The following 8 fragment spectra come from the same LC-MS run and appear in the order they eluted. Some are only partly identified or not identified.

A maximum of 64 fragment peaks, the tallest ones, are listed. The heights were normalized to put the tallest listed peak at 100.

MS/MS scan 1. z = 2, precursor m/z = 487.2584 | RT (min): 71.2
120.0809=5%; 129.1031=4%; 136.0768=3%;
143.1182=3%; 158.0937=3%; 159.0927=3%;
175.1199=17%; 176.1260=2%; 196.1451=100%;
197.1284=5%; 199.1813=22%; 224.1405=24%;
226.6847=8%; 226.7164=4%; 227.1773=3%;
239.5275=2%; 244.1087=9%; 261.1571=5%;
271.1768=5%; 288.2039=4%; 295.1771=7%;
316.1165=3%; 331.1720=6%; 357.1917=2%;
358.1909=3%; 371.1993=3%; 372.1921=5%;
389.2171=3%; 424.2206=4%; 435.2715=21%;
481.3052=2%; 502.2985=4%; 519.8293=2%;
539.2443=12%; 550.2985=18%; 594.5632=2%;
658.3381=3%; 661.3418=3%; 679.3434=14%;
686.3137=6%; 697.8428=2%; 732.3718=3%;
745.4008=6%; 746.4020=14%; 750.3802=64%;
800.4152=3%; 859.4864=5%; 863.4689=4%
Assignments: none made
Top candidate: unidentified

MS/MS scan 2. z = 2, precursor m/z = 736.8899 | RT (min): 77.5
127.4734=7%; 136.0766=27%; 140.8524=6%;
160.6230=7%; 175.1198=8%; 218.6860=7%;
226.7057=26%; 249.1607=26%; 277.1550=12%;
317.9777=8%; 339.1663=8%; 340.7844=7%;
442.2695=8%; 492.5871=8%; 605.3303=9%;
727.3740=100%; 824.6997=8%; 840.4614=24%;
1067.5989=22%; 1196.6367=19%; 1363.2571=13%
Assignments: Y immonium at 136.0766 | y1 at 175.1198 | a2 at 249.1607 | b2 at 277.1550 | y7 at 727.3740 | y8 at 840.4614 | y11 at 1067.5989 | y12 at 1196.6367
Top candidate: YLEGGLLPPAESAR [0.90]
Molecular formula: C66H105N17O21; Calculated monoisotopic mass: 1471.7671 Da; Bonds covered: 5 of 13; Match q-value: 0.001

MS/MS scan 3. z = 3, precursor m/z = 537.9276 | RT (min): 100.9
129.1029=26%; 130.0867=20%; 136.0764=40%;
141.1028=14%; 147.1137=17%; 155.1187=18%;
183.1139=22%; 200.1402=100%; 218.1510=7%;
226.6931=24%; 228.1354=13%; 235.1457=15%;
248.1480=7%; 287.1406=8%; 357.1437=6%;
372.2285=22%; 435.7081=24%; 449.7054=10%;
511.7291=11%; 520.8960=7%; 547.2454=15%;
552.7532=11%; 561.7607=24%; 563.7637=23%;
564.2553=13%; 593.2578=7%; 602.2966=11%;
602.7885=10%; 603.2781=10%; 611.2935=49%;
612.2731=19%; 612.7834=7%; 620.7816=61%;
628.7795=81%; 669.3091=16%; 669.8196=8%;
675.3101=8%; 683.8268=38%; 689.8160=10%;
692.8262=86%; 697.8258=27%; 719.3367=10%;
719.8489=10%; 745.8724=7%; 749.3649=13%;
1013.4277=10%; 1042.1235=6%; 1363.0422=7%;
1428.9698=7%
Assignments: y1-H2O at 129.1029 | y1-NH3 at 130.0867 | Y immonium at 136.0764 | y1 at 147.1137 | a2 at 200.1402 | y2 at 218.1510 | b2 at 228.1354 | y4 at 372.2285 | y10-H2O 2+ at 552.7532 | y10 2+ at 561.7607 | y11-H2O 2+ at 602.2966 | y11-NH3 2+ at 602.7885 | y11 2+ at 611.2935 | y12-H2O 2+ at 683.8268 | y12 2+ at 692.8262 | y13 2+ at 749.3649
Top candidate: NIYVLQELDNPGAK, carrying a calcium ion in place of two protons (+37.947 Da) at an undetermined site [0.90]

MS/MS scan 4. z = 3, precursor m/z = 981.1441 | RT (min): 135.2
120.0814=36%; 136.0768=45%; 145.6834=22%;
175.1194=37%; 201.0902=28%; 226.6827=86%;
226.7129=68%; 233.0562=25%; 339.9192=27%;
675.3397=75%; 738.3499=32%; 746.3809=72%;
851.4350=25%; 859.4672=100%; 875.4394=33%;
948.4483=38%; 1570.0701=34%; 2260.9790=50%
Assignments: F immonium at 120.0814 | Y immonium at 136.0768 | y1 at 175.1194 | y6 at 675.3397 | b7 at 738.3499 | y7 at 746.3809 | b8 at 851.4350 | y8 at 859.4672
Top candidate: IAEFGGYIVQNPGPDTYC(+57.02)VIAGSENIR at M+1 [0.55]

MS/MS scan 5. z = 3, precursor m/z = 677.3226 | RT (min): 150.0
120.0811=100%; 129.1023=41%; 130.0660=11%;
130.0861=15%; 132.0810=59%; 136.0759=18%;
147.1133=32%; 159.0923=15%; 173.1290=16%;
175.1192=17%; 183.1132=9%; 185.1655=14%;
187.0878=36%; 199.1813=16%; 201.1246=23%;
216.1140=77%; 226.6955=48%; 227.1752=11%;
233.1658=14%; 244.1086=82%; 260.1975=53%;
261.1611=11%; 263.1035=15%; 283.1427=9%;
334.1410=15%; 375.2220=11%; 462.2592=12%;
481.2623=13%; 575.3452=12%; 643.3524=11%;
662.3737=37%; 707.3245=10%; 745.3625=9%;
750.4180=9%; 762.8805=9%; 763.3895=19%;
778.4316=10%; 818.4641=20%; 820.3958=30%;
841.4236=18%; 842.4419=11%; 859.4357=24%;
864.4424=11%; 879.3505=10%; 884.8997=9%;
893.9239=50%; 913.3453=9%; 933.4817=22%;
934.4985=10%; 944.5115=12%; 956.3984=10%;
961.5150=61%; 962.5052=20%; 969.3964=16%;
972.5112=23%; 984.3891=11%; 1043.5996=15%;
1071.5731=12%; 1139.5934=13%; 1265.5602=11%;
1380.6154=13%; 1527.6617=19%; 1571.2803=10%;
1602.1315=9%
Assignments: F immonium at 120.0811 | y1-H2O at 129.1023 | y1-NH3 at 130.0861 | y1 at 147.1133 | W immonium at 159.0923 | SI-CO internal at 173.1290 | SI-H2O internal at 183.1132 | SI internal at 201.1246 | a2 at 216.1140 | b2 at 244.1086 | y2 at 260.1975 | FD internal at 263.1035 | FDA internal at 334.1410 | y3 at 375.2220 | y4 at 462.2592 | y5 at 575.3452 | y6 at 662.3737 | y15 2+ at 762.8805 | y8 at 818.4641 | y16 2+ at 820.3958 | y17 2+ at 893.9239 | b8 at 913.3453 | y9 at 933.4817 | b9 at 984.3891
Top candidate: GWFDAEGQALDGVSISDLK with a sodium ion in place of a proton (+21.982 Da); the site is not settled [0.90]

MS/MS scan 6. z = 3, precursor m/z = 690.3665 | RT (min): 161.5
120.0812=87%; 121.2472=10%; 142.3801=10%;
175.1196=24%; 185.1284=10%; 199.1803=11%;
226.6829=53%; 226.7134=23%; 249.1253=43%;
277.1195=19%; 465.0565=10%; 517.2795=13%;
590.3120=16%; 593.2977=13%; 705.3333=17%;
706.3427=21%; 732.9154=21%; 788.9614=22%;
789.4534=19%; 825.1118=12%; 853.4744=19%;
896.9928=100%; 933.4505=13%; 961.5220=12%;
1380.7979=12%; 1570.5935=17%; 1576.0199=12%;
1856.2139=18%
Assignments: F immonium at 120.0812 | y1 at 175.1196 | AI internal at 185.1284 | a2 at 249.1253 | b2 at 277.1195 | y14 2+ at 788.9614 | y15 2+ at 853.4744 | y16 2+ at 896.9928 | y17 2+ at 961.5220
Top candidate: FESEILEAISQNSVVIIR plus a sodium ion in place of a proton (+21.982 Da), site not determined [0.35]

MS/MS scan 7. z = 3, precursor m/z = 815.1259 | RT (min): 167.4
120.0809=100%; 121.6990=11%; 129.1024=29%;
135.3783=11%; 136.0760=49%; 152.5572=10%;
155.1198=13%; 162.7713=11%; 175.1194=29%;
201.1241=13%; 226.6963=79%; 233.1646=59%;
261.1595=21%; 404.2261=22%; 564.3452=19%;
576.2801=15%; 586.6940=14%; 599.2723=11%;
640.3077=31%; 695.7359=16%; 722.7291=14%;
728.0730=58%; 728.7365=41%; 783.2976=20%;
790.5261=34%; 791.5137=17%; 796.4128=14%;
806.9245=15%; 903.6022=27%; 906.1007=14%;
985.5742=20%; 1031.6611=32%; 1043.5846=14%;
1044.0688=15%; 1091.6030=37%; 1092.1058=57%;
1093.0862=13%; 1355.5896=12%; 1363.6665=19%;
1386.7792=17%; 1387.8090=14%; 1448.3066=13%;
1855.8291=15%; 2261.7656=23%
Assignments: F immonium at 120.0809 | Y immonium at 136.0760 | y1 at 175.1194 | a2 at 233.1646 | b2 at 261.1595 | y4 at 564.3452 | y19 3+ at 728.0730 | y6 at 790.5261 | y7 at 903.6022 | y17 2+ at 985.5742 | y8 at 1031.6611 | y19 2+ at 1091.6030 | y19 2+ isotope at 1092.1058 | y11 at 1386.7792
Top candidate: FLPDGGKEVLSMHQILLYLLR at M+1 [0.90]
Molecular formula: C114H184N28O29S; Calculated monoisotopic mass: 2441.3505 Da; Bonds covered: 8 of 20; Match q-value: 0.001

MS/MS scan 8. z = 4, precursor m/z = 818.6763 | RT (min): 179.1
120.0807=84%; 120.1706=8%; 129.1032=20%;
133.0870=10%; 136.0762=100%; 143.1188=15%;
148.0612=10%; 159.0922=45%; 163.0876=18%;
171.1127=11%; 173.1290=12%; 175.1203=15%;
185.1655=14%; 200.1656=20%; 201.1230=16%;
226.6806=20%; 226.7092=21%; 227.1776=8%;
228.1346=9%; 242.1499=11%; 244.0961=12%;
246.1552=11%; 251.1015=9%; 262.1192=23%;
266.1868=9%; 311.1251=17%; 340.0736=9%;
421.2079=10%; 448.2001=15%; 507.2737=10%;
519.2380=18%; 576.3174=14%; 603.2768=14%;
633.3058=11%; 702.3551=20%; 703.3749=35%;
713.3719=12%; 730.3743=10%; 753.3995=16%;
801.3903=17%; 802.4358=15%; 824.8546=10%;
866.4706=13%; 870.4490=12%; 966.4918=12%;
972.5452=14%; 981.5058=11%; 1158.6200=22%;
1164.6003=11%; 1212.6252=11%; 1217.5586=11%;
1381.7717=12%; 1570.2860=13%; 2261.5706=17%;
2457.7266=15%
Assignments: F immonium at 120.0807 | y1 at 175.1203 | b3 at 244.0961 | y2 at 246.1552 | b6 at 603.2768 | b7 at 702.3551 | y6 at 703.3749 | y7 at 802.4358 | y9 at 972.5452 | y11 at 1158.6200 | y29-NH3 2+ at 1570.2860
Top candidate: GGELVM(+15.99)VPNVEAILEDFAVLGEGLVQTVEAR at M+1 [0.45]; or GGELVM(+15.99)VPN(+0.98)VEAILEDFAVLGEGLVQTVEAR [0.45]
The extra dalton could be deamidation or an isotope peak.

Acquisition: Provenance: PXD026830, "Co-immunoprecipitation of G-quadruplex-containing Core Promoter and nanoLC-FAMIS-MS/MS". Sample from Homo sapiens. Digest: trypsin. Mass spectrometer Orbitrap Exploris 480, fragmentation HCD.